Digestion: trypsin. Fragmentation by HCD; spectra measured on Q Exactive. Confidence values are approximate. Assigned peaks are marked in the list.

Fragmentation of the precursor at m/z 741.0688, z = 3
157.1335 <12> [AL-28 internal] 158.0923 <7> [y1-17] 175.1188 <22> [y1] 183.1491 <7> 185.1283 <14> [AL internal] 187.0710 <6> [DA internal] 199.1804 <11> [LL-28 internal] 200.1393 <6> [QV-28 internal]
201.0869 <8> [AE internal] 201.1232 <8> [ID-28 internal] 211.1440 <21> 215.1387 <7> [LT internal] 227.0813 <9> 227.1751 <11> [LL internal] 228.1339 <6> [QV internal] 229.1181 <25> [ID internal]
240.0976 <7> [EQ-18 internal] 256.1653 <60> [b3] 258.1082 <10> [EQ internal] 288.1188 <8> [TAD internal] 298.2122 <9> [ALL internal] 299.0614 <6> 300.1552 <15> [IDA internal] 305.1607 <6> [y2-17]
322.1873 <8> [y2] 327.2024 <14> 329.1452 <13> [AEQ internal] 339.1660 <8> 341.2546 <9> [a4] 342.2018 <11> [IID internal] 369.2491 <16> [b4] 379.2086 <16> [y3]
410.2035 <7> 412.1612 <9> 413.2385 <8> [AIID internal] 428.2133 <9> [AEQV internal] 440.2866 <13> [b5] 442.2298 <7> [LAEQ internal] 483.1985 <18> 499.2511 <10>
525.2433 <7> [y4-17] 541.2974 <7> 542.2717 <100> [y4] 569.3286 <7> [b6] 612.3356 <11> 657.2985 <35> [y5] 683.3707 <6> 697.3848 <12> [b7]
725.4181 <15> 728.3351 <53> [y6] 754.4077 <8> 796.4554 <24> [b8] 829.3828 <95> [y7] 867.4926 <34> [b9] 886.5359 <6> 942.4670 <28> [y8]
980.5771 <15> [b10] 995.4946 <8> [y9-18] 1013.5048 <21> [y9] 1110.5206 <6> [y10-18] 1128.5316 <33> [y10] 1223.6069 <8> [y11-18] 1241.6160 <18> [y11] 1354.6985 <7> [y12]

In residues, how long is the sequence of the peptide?
The peptide has 21 residues.

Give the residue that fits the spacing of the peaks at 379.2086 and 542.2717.
Measured gap 163.0631 versus residue mass 163.0633: a match to tyrosine (Y).

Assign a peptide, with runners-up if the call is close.
AALLAEQVAIIDALTADYGFR
Estimated probability: 99%

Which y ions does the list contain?
y1, y2, y3, y4, y5, y6, y7, y8, y9, y10, y11 and y12.

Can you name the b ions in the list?
b3, b4, b5, b6, b7, b8, b9 and b10.